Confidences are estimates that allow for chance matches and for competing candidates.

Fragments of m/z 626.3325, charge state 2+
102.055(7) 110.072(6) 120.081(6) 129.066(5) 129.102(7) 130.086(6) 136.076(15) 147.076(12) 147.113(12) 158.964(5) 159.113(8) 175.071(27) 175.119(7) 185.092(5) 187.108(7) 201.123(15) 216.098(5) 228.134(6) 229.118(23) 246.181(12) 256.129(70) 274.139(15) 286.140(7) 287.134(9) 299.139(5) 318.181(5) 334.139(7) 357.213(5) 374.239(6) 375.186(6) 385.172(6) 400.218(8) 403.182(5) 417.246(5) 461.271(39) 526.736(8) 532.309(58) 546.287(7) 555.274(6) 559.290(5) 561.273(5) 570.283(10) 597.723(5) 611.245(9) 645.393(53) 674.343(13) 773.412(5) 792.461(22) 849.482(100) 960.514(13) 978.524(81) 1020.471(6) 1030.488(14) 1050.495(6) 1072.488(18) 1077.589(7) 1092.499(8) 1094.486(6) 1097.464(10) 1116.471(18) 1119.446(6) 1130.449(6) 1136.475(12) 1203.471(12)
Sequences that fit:
* SSVEGFIASQVK 0.99
Modifications: none | Molecular formula: C55H90N14O19 | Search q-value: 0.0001 | Protein match: Uncharacterized protein (NCAV_0122, A0A2K5ANV6) | Protein positions: 889-900 | Precursor neutral mass: 1250.650 Da | Order not shown by the fragments: none
Fragment matches: {"y8": 849.482, "y9": 978.524, "b3-18": 256.129, "y5": 532.309, "y6": 645.393, "y4": 461.271, "b2": 175.071, "internal VE": 229.118, "y7": 792.461, "internal VE-28": 201.123, "b3": 274.139, "y9-18": 960.514, "a2": 147.076, "y2": 246.181, "y1": 147.113, "internal ASQ": 287.134, "internal SV-28": 159.113, "internal IASQ": 400.218, "internal SV": 187.108, "y10": 1077.589, "Imm-E": 102.055, "internal VEG": 286.140, "internal EGF": 334.139, "y1-18": 129.102, "a4": 375.186, "internal QV": 228.134, "y1-17": 130.086, "b4-18": 385.172, "Imm-F": 120.081, "y3": 374.239, "internal SQ": 216.098, "internal GFI": 318.181, "b4": 403.182, "y3-17": 357.213}

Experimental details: The sample originates from Candidatus Nitrosocaldus cavascurensis. Conditions of this sample: material: cell membrane fraction; medium: freshwater medium with 1 mM ammonium chloride and 1 mM pyruvate; setting: bioreactor batch culture at 68 °C, pH 7.0; extract: n-dodecyl-beta-D-maltoside solubilized membrane proteins, blue-native PAGE gel bands. Proteolysis was carried out with trypsin. Which instrument? Q Exactive HF. Peaks come from MaxQuant's processed lists, in which most multiply charged fragments are given as 1+.